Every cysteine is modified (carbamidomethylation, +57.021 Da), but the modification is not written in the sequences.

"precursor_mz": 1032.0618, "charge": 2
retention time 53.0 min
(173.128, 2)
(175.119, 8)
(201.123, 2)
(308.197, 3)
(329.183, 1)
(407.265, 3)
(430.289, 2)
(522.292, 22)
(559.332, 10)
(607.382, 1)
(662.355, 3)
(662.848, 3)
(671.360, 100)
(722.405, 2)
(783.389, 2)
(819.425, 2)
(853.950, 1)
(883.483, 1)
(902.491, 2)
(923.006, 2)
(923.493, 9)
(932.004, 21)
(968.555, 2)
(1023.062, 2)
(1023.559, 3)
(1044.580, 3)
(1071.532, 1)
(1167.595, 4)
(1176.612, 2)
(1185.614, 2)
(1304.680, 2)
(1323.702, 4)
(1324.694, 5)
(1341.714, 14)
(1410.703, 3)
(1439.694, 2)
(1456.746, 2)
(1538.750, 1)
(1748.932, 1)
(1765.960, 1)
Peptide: SLPPLVDPAEGLTVDEVRR 0.90
Modifications: none
Formula: C90H151N25O30
Monoisotopic mass: 2062.1059 Da
Error: +1.5 ppm
Bond coverage: 8 of 18
From protein: Probable adenylyltransferase/sulfurtransferase MoeZ (moeB, Q0RD00)
Order not shown by the fragments: S1-L2, P4-V6, P8-E10, G11-D15, V17-R18
Fragment assignments:
173.128	a2
175.119	y1
201.123	b2
308.197	int. LPP
407.265	int. PPLV
430.289	y3
522.292	int. PPLVD
559.332	y4
607.382	b6
662.355	y12-H2O++
662.848	y12-NH3++
671.360	y12++
722.405	b7
883.483	y16++
923.006	y17-H2O++
923.493	y17-NH3++
932.004	y17++
1023.062	precursor-H2O++
1023.559	precursor-NH3++
1044.580	y9
1323.702	y12-H2O
1324.694	y12-NH3
1341.714	y12
1456.746	y13
1748.932	y16-NH3
1765.960	y16

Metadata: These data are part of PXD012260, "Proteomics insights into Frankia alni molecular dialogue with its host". This sample is of Frankia alni ACN14a origin. Sample conditions: strain: ACN14a. Proteins were digested with trypsin. Acquired on Q Exactive.